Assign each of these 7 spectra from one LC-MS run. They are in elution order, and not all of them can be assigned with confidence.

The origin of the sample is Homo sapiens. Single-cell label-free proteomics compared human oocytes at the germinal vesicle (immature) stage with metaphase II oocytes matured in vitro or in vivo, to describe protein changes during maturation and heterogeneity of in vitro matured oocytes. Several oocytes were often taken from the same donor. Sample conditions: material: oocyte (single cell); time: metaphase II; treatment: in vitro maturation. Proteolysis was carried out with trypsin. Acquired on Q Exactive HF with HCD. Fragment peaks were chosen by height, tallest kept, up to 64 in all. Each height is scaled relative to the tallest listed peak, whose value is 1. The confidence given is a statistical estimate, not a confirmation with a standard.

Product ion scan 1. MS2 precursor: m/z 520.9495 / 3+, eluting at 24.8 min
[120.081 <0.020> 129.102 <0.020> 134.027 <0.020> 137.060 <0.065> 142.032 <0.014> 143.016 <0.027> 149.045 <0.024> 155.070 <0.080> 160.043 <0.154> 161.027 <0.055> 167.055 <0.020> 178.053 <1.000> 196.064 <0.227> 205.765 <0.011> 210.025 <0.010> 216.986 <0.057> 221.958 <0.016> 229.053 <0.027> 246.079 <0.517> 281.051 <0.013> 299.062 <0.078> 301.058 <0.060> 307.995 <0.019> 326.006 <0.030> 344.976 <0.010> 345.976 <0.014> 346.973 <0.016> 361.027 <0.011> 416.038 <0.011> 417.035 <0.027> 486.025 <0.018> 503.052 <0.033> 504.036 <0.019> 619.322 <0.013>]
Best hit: VKLTLEEEAC(+57.02)LQK, 0.60 / other, 0.40
Fragment annotation:
[120.081 <0.020>(unknown) 129.102 <0.020>(y1-H2O) 134.027 <0.020>(unknown) 137.060 <0.065>(unknown) 142.032 <0.014>(unknown) 143.016 <0.027>(unknown) 149.045 <0.024>(unknown) 155.070 <0.080>(unknown) 160.043 <0.154>(unknown) 161.027 <0.055>(unknown) 167.055 <0.020>(unknown) 178.053 <1.000>(unknown) 196.064 <0.227>(unknown) 205.765 <0.011>(unknown) 210.025 <0.010>(unknown) 216.986 <0.057>(unknown) 221.958 <0.016>(unknown) 229.053 <0.027>(unknown) 246.079 <0.517>(unknown) 281.051 <0.013>(unknown) 299.062 <0.078>(unknown) 301.058 <0.060>(unknown) 307.995 <0.019>(unknown) 326.006 <0.030>(unknown) 344.976 <0.010>(unknown) 345.976 <0.014>(unknown) 346.973 <0.016>(unknown) 361.027 <0.011>(unknown) 416.038 <0.011>(unknown) 417.035 <0.027>(unknown) 486.025 <0.018>(unknown) 503.052 <0.033>(unknown) 504.036 <0.019>(unknown) 619.322 <0.013>(y5)]

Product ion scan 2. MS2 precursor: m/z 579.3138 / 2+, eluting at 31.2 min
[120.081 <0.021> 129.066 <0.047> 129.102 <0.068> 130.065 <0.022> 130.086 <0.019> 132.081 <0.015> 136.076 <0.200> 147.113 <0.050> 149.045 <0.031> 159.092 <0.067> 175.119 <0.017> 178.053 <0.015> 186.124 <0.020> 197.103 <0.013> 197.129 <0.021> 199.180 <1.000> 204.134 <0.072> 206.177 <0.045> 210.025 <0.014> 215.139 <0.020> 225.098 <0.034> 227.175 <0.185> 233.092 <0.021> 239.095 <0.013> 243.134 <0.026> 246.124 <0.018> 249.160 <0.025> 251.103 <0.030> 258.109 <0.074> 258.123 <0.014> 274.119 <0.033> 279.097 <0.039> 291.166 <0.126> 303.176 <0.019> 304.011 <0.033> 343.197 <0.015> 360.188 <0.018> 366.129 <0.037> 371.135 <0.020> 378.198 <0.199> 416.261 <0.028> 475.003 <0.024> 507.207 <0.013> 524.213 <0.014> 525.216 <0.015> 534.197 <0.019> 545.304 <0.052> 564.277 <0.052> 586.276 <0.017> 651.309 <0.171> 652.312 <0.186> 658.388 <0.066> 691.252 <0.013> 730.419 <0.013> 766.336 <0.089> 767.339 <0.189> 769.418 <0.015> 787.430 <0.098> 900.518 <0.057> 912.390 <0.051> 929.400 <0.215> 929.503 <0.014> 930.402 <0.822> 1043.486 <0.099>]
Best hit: AGEIELELQR, 0.90
Mods: none
Matched intensity: 9%
Order taken from the database: A1-G2
Fragment annotation:
[120.081 <0.021>(unknown) 129.066 <0.047>(b2) 129.102 <0.068>(unknown) 130.065 <0.022>(unknown) 130.086 <0.019>(unknown) 132.081 <0.015>(unknown) 136.076 <0.200>(unknown) 147.113 <0.050>(unknown) 149.045 <0.031>(unknown) 159.092 <0.067>(unknown) 175.119 <0.017>(y1) 178.053 <0.015>(unknown) 186.124 <0.020>(unknown) 197.103 <0.013>(unknown) 197.129 <0.021>(unknown) 199.180 <1.000>(unknown) 204.134 <0.072>(unknown) 206.177 <0.045>(unknown) 210.025 <0.014>(unknown) 215.139 <0.020>(unknown) 225.098 <0.034>(unknown) 227.175 <0.185>(unknown) 233.092 <0.021>(unknown) 239.095 <0.013>(unknown) 243.134 <0.026>(unknown) 246.124 <0.018>(unknown) 249.160 <0.025>(unknown) 251.103 <0.030>(unknown) 258.109 <0.074>(b3) 258.123 <0.014>(unknown) 274.119 <0.033>(unknown) 279.097 <0.039>(unknown) 291.166 <0.126>(unknown) 303.176 <0.019>(y2) 304.011 <0.033>(unknown) 343.197 <0.015>(unknown) 360.188 <0.018>(unknown) 366.129 <0.037>(unknown) 371.135 <0.020>(unknown) 378.198 <0.199>(unknown) 416.261 <0.028>(y3) 475.003 <0.024>(unknown) 507.207 <0.013>(unknown) 524.213 <0.014>(unknown) 525.216 <0.015>(unknown) 534.197 <0.019>(unknown) 545.304 <0.052>(y4) 564.277 <0.052>(unknown) 586.276 <0.017>(unknown) 651.309 <0.171>(unknown) 652.312 <0.186>(unknown) 658.388 <0.066>(y5) 691.252 <0.013>(unknown) 730.419 <0.013>(unknown) 766.336 <0.089>(unknown) 767.339 <0.189>(unknown) 769.418 <0.015>(y6-H2O) 787.430 <0.098>(y6) 900.518 <0.057>(y7) 912.390 <0.051>(unknown) 929.400 <0.215>(unknown) 929.503 <0.014>(unknown) 930.402 <0.822>(unknown) 1043.486 <0.099>(unknown)]
Likely interfering peptide: LIYDSWSSGK (2+), giving y1 147.113, y2 204.134, b2 227.175, y3 291.166, y4 378.198, y5 564.277, y6 651.309, y7 766.336, y8 929.400

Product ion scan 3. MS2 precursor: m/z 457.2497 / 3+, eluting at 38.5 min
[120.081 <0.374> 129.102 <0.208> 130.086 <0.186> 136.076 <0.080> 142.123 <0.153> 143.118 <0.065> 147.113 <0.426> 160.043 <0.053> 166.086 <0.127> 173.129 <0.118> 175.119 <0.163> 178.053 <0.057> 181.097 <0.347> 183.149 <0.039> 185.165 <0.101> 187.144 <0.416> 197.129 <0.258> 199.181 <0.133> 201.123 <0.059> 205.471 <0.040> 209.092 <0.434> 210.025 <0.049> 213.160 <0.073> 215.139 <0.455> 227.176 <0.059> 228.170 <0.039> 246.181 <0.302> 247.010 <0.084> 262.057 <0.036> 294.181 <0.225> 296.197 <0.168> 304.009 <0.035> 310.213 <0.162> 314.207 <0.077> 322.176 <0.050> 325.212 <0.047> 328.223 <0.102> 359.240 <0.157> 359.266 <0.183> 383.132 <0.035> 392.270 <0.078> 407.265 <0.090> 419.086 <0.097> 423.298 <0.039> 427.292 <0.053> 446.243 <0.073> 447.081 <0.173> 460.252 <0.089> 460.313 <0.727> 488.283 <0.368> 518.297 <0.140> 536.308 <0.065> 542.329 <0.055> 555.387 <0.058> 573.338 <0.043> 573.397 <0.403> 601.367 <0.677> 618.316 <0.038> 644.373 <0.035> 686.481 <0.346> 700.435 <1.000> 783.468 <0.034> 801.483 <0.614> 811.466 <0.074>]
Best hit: KLC(+57.02)FSVQNVFK, 0.90
Mods: carbamidomethylation on C3
Matched intensity: 15%
Order taken from the database: K1-N8
Fragment annotation:
[120.081 <0.374>(immonium F) 129.102 <0.208>(y1-H2O) 130.086 <0.186>(y1-NH3) 136.076 <0.080>(unknown) 142.123 <0.153>(unknown) 143.118 <0.065>(unknown) 147.113 <0.426>(y1) 160.043 <0.053>(unknown) 166.086 <0.127>(unknown) 173.129 <0.118>(unknown) 175.119 <0.163>(unknown) 178.053 <0.057>(unknown) 181.097 <0.347>(unknown) 183.149 <0.039>(unknown) 185.165 <0.101>(unknown) 187.144 <0.416>(unknown) 197.129 <0.258>(y3++) 199.181 <0.133>(unknown) 201.123 <0.059>(unknown) 205.471 <0.040>(unknown) 209.092 <0.434>(unknown) 210.025 <0.049>(unknown) 213.160 <0.073>(unknown) 215.139 <0.455>(unknown) 227.176 <0.059>(unknown) 228.170 <0.039>(unknown) 246.181 <0.302>(unknown) 247.010 <0.084>(unknown) 262.057 <0.036>(unknown) 294.181 <0.225>(y2) 296.197 <0.168>(unknown) 304.009 <0.035>(unknown) 310.213 <0.162>(unknown) 314.207 <0.077>(unknown) 322.176 <0.050>(unknown) 325.212 <0.047>(unknown) 328.223 <0.102>(unknown) 359.240 <0.157>(unknown) 359.266 <0.183>(unknown) 383.132 <0.035>(unknown) 392.270 <0.078>(unknown) 407.265 <0.090>(unknown) 419.086 <0.097>(unknown) 423.298 <0.039>(unknown) 427.292 <0.053>(unknown) 446.243 <0.073>(unknown) 447.081 <0.173>(unknown) 460.252 <0.089>(unknown) 460.313 <0.727>(unknown) 488.283 <0.368>(unknown) 518.297 <0.140>(unknown) 536.308 <0.065>(unknown) 542.329 <0.055>(unknown) 555.387 <0.058>(unknown) 573.338 <0.043>(unknown) 573.397 <0.403>(unknown) 601.367 <0.677>(unknown) 618.316 <0.038>(b5-H2O) 644.373 <0.035>(unknown) 686.481 <0.346>(unknown) 700.435 <1.000>(unknown) 783.468 <0.034>(unknown) 801.483 <0.614>(unknown) 811.466 <0.074>(unknown)]
Likely interfering peptide: ITVLEALR (2+), giving y1 175.119, b2 215.139, b3 314.207, y3 359.240, b4 427.292, y4 488.283, y5 601.367, y6 700.435, y7 801.483

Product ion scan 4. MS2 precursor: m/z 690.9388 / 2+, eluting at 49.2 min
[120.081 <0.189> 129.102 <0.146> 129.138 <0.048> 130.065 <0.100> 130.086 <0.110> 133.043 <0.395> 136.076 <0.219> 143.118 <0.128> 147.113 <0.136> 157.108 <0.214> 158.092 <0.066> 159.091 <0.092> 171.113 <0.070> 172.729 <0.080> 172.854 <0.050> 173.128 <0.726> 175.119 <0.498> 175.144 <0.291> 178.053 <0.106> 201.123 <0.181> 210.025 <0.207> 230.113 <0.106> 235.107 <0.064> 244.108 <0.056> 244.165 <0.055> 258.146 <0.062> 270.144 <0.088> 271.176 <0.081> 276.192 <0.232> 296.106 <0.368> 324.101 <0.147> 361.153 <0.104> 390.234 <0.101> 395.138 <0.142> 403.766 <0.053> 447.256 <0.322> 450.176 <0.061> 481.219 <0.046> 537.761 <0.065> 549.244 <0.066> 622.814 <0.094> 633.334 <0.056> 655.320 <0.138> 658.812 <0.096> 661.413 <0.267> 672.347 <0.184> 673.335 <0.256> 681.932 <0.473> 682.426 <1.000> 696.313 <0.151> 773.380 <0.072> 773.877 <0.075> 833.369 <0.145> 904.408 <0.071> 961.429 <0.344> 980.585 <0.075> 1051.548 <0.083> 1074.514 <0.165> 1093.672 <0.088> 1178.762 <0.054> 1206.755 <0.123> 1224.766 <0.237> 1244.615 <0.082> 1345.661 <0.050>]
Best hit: RPVQVLLSSLLR, 0.90
Mods: none
Matched intensity: 28%
Order taken from the database: P2-L7
Fragment annotation:
[120.081 <0.189>(unknown) 129.102 <0.146>(unknown) 129.138 <0.048>(unknown) 130.065 <0.100>(unknown) 130.086 <0.110>(unknown) 133.043 <0.395>(unknown) 136.076 <0.219>(unknown) 143.118 <0.128>(unknown) 147.113 <0.136>(unknown) 157.108 <0.214>(y1-H2O) 158.092 <0.066>(y1-NH3) 159.091 <0.092>(unknown) 171.113 <0.070>(unknown) 172.729 <0.080>(unknown) 172.854 <0.050>(unknown) 173.128 <0.726>(unknown) 175.119 <0.498>(y1) 175.144 <0.291>(unknown) 178.053 <0.106>(unknown) 201.123 <0.181>(unknown) 210.025 <0.207>(unknown) 230.113 <0.106>(unknown) 235.107 <0.064>(unknown) 244.108 <0.056>(unknown) 244.165 <0.055>(unknown) 258.146 <0.062>(unknown) 270.144 <0.088>(unknown) 271.176 <0.081>(y2-NH3) 276.192 <0.232>(unknown) 296.106 <0.368>(unknown) 324.101 <0.147>(unknown) 361.153 <0.104>(unknown) 390.234 <0.101>(unknown) 395.138 <0.142>(unknown) 403.766 <0.053>(b7++) 447.256 <0.322>(unknown) 450.176 <0.061>(unknown) 481.219 <0.046>(unknown) 537.761 <0.065>(unknown) 549.244 <0.066>(unknown) 622.814 <0.094>(unknown) 633.334 <0.056>(unknown) 655.320 <0.138>(unknown) 658.812 <0.096>(unknown) 661.413 <0.267>(unknown) 672.347 <0.184>(unknown) 673.335 <0.256>(unknown) 681.932 <0.473>(precursor-H2O++) 682.426 <1.000>(precursor-NH3++) 696.313 <0.151>(unknown) 773.380 <0.072>(unknown) 773.877 <0.075>(unknown) 833.369 <0.145>(unknown) 904.408 <0.071>(unknown) 961.429 <0.344>(unknown) 980.585 <0.075>(b9) 1051.548 <0.083>(unknown) 1074.514 <0.165>(unknown) 1093.672 <0.088>(b10) 1178.762 <0.054>(a11) 1206.755 <0.123>(b11) 1224.766 <0.237>(y11) 1244.615 <0.082>(unknown) 1345.661 <0.050>(unknown)]

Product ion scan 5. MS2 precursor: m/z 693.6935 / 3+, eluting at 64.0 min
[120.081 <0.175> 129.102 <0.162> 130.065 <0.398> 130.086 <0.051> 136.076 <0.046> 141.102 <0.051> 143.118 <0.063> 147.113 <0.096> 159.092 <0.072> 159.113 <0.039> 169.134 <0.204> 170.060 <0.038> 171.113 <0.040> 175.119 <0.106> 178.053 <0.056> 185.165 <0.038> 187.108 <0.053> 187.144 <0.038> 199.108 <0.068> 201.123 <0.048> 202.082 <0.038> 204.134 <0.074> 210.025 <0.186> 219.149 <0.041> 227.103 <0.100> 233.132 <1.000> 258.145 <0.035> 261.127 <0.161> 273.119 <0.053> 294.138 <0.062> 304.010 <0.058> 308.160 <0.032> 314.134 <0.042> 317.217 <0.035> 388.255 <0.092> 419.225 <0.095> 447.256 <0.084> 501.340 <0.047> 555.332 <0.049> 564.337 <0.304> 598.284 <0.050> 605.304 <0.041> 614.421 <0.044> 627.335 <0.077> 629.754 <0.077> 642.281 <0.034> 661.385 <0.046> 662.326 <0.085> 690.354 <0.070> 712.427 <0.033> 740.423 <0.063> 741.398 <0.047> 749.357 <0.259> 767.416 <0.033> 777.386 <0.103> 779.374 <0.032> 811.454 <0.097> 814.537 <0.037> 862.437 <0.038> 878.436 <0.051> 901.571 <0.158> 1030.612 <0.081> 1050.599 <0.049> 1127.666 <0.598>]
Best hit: (-17.03)-QTISNAC(+57.02)GTIGLIHAIANNK, 0.90
Mods: cyclisation to pyroglutamate on the N-terminus and carbamidomethylation on C7
Matched intensity: 9%
Order taken from the database: Q1-A6, G8-I10, G11-I13, H14-N19
Fragment annotation:
[120.081 <0.175>(unknown) 129.102 <0.162>(y1-H2O) 130.065 <0.398>(unknown) 130.086 <0.051>(y1-NH3) 136.076 <0.046>(unknown) 141.102 <0.051>(unknown) 143.118 <0.063>(unknown) 147.113 <0.096>(y1) 159.092 <0.072>(unknown) 159.113 <0.039>(unknown) 169.134 <0.204>(unknown) 170.060 <0.038>(unknown) 171.113 <0.040>(unknown) 175.119 <0.106>(unknown) 178.053 <0.056>(unknown) 185.165 <0.038>(unknown) 187.108 <0.053>(unknown) 187.144 <0.038>(unknown) 199.108 <0.068>(unknown) 201.123 <0.048>(unknown) 202.082 <0.038>(unknown) 204.134 <0.074>(unknown) 210.025 <0.186>(unknown) 219.149 <0.041>(unknown) 227.103 <0.100>(unknown) 233.132 <1.000>(unknown) 258.145 <0.035>(unknown) 261.127 <0.161>(unknown) 273.119 <0.053>(unknown) 294.138 <0.062>(unknown) 304.010 <0.058>(unknown) 308.160 <0.032>(b3-H2O) 314.134 <0.042>(unknown) 317.217 <0.035>(unknown) 388.255 <0.092>(unknown) 419.225 <0.095>(unknown) 447.256 <0.084>(unknown) 501.340 <0.047>(unknown) 555.332 <0.049>(unknown) 564.337 <0.304>(unknown) 598.284 <0.050>(b6) 605.304 <0.041>(unknown) 614.421 <0.044>(unknown) 627.335 <0.077>(unknown) 629.754 <0.077>(unknown) 642.281 <0.034>(unknown) 661.385 <0.046>(y13++) 662.326 <0.085>(unknown) 690.354 <0.070>(unknown) 712.427 <0.033>(unknown) 740.423 <0.063>(unknown) 741.398 <0.047>(y14++) 749.357 <0.259>(unknown) 767.416 <0.033>(y7) 777.386 <0.103>(unknown) 779.374 <0.032>(unknown) 811.454 <0.097>(unknown) 814.537 <0.037>(unknown) 862.437 <0.038>(unknown) 878.436 <0.051>(unknown) 901.571 <0.158>(unknown) 1030.612 <0.081>(unknown) 1050.599 <0.049>(y10) 1127.666 <0.598>(unknown)]
Likely interfering peptide: M(+15.99)LPESSLLIALGK (2+), giving y2 204.134, b2 261.127, y3 317.217, y4 388.255, y5 501.340, y6 614.421, y8 814.537, y9 901.571, y10 1030.612, y11 1127.666

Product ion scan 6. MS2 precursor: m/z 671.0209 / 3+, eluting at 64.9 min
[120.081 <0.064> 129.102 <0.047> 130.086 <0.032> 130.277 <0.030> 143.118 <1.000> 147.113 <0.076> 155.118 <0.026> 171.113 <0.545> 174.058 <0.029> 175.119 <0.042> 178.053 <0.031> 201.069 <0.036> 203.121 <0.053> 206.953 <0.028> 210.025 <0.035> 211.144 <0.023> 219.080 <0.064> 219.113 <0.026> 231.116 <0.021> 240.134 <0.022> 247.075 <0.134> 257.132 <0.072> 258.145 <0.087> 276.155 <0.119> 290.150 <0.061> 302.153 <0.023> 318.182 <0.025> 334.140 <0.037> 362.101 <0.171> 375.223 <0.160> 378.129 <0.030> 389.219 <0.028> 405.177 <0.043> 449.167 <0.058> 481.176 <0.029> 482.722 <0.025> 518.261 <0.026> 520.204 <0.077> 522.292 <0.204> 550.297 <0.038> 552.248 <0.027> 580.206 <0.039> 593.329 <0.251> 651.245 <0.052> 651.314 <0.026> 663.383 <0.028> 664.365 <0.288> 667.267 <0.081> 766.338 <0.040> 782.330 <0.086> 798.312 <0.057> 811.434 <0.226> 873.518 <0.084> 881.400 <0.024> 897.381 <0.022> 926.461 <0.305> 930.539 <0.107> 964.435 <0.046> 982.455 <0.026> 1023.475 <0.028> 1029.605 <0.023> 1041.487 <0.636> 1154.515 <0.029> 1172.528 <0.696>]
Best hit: HVTEEADVTVGPLIFLDR, 0.90
Mods: none
Matched intensity: 13%
Order taken from the database: H1-D7, P12-L13, F15-D17
Fragment annotation:
[120.081 <0.064>(immonium F) 129.102 <0.047>(unknown) 130.086 <0.032>(unknown) 130.277 <0.030>(unknown) 143.118 <1.000>(unknown) 147.113 <0.076>(unknown) 155.118 <0.026>(unknown) 171.113 <0.545>(unknown) 174.058 <0.029>(unknown) 175.119 <0.042>(y1) 178.053 <0.031>(unknown) 201.069 <0.036>(unknown) 203.121 <0.053>(unknown) 206.953 <0.028>(unknown) 210.025 <0.035>(unknown) 211.144 <0.023>(unknown) 219.080 <0.064>(unknown) 219.113 <0.026>(unknown) 231.116 <0.021>(unknown) 240.134 <0.022>(unknown) 247.075 <0.134>(unknown) 257.132 <0.072>(unknown) 258.145 <0.087>(unknown) 276.155 <0.119>(unknown) 290.150 <0.061>(unknown) 302.153 <0.023>(unknown) 318.182 <0.025>(unknown) 334.140 <0.037>(unknown) 362.101 <0.171>(unknown) 375.223 <0.160>(unknown) 378.129 <0.030>(unknown) 389.219 <0.028>(unknown) 405.177 <0.043>(unknown) 449.167 <0.058>(unknown) 481.176 <0.029>(unknown) 482.722 <0.025>(b9-H2O++) 518.261 <0.026>(unknown) 520.204 <0.077>(unknown) 522.292 <0.204>(unknown) 550.297 <0.038>(y4) 552.248 <0.027>(unknown) 580.206 <0.039>(unknown) 593.329 <0.251>(unknown) 651.245 <0.052>(unknown) 651.314 <0.026>(unknown) 663.383 <0.028>(y5) 664.365 <0.288>(y12-NH3++) 667.267 <0.081>(unknown) 766.338 <0.040>(unknown) 782.330 <0.086>(b7) 798.312 <0.057>(unknown) 811.434 <0.226>(unknown) 873.518 <0.084>(y7) 881.400 <0.024>(b8) 897.381 <0.022>(unknown) 926.461 <0.305>(unknown) 930.539 <0.107>(y8) 964.435 <0.046>(b9-H2O) 982.455 <0.026>(b9) 1023.475 <0.028>(unknown) 1029.605 <0.023>(y9) 1041.487 <0.636>(unknown) 1154.515 <0.029>(unknown) 1172.528 <0.696>(unknown)]
Likely interfering peptide: AVMDDFAAFVEK (2+), giving y1 147.113, b2 171.113, y2 276.155, b3 302.153, y3 375.223, y4 522.292, y5 593.329, y7 811.434, y8 926.461, y9 1041.487, y10 1172.528

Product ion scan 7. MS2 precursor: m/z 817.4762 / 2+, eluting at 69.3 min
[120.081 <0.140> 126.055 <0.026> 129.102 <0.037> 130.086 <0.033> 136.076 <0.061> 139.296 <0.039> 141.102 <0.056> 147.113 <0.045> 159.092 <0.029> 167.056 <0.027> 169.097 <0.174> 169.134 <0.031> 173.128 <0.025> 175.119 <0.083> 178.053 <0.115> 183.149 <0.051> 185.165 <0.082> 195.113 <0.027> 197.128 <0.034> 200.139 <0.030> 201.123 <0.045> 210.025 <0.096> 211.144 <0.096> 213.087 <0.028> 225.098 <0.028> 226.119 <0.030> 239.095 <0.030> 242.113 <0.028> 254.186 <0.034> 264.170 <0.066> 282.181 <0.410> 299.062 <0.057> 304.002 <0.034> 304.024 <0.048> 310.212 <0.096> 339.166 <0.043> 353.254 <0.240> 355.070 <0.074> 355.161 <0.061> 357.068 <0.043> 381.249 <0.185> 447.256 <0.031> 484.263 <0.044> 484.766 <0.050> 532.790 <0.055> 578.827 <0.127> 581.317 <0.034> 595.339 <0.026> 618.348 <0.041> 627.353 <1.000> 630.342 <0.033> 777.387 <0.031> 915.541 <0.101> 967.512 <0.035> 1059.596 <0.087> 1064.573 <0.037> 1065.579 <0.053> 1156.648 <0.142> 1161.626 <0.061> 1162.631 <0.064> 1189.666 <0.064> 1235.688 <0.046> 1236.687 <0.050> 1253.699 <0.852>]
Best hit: APLVPPGSPVVNALFR, 0.90
Mods: none
Matched intensity: 69%
Order taken from the database: A1-P2, G7-F15
Fragment annotation:
[120.081 <0.140>(immonium F) 126.055 <0.026>(unknown) 129.102 <0.037>(unknown) 130.086 <0.033>(unknown) 136.076 <0.061>(unknown) 139.296 <0.039>(unknown) 141.102 <0.056>(a2) 147.113 <0.045>(unknown) 159.092 <0.029>(unknown) 167.056 <0.027>(unknown) 169.097 <0.174>(b2) 169.134 <0.031>(VP-CO internal) 173.128 <0.025>(unknown) 175.119 <0.083>(y1) 178.053 <0.115>(unknown) 183.149 <0.051>(PL-CO internal) 185.165 <0.082>(unknown) 195.113 <0.027>(PP internal) 197.128 <0.034>(VP internal) 200.139 <0.030>(unknown) 201.123 <0.045>(unknown) 210.025 <0.096>(unknown) 211.144 <0.096>(PL internal) 213.087 <0.028>(unknown) 225.098 <0.028>(unknown) 226.119 <0.030>(unknown) 239.095 <0.030>(unknown) 242.113 <0.028>(PGS internal) 254.186 <0.034>(a3) 264.170 <0.066>(b3-H2O) 282.181 <0.410>(b3) 299.062 <0.057>(unknown) 304.002 <0.034>(unknown) 304.024 <0.048>(unknown) 310.212 <0.096>(PLV internal) 339.166 <0.043>(PPGS internal) 353.254 <0.240>(a4) 355.070 <0.074>(unknown) 355.161 <0.061>(unknown) 357.068 <0.043>(unknown) 381.249 <0.185>(b4) 447.256 <0.031>(unknown) 484.263 <0.044>(unknown) 484.766 <0.050>(unknown) 532.790 <0.055>(unknown) 578.827 <0.127>(y11++) 581.317 <0.034>(unknown) 595.339 <0.026>(unknown) 618.348 <0.041>(y12-H2O++) 627.353 <1.000>(y12++) 630.342 <0.033>(unknown) 777.387 <0.031>(unknown) 915.541 <0.101>(unknown) 967.512 <0.035>(unknown) 1059.596 <0.087>(y10) 1064.573 <0.037>(unknown) 1065.579 <0.053>(unknown) 1156.648 <0.142>(y11) 1161.626 <0.061>(unknown) 1162.631 <0.064>(unknown) 1189.666 <0.064>(unknown) 1235.688 <0.046>(y12-H2O) 1236.687 <0.050>(y12-H2O M+1) 1253.699 <0.852>(y12)]